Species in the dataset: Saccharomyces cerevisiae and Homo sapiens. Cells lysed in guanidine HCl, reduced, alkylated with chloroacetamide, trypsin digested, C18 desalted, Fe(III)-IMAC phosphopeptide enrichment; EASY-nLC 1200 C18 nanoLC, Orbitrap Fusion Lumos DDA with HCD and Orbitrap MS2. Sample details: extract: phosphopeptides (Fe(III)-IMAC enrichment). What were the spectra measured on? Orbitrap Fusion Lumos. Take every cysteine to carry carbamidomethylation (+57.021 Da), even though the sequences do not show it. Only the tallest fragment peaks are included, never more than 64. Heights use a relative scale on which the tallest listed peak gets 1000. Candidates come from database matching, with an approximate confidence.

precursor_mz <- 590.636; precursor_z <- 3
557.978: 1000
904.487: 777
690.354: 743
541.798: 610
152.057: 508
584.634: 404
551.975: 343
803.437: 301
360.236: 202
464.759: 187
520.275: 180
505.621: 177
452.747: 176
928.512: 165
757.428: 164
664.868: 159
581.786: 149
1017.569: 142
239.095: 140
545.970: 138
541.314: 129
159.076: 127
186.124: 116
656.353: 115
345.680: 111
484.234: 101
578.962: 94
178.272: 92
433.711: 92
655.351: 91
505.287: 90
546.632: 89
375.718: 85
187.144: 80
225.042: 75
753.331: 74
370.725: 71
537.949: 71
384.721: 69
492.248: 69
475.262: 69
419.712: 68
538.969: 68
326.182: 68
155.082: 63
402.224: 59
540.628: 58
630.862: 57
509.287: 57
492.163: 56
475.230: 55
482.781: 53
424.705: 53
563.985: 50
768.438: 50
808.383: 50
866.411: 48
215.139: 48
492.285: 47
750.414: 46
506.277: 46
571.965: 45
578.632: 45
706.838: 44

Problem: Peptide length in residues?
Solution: A total of 16 residues.

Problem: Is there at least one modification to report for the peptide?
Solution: Yes, it has phosphorylation on S5.

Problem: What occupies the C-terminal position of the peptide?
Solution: R, that is, arginine.

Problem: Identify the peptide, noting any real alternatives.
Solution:
1. GTGKS[Phospho]NKITITNDKGR [confident, 99%]

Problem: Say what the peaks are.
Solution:
y3	360.236
y4	475.262
y6	690.354
y6²⁺	345.680
y7	803.437
y7²⁺	402.224
y8	904.487
y8²⁺	452.747
y9	1017.569
y9²⁺	509.287
y14³⁺	537.949
b2	159.076
b7	753.331
b8	866.411
b8²⁺	433.711
b9²⁺	484.234
y12-H3PO4²⁺	664.868
y14-H3PO4²⁺	757.428
b4-H2O	326.182
b7-H3PO4	655.351
b8-H3PO4	768.438
b8-H3PO4²⁺	384.721
b8-H2O²⁺	424.705
b9-H2O²⁺	475.230
parent-H3PO4³⁺	557.978
parent-H2O³⁺	584.634
int GK	186.124
int IT-CO	187.144
int IT	215.139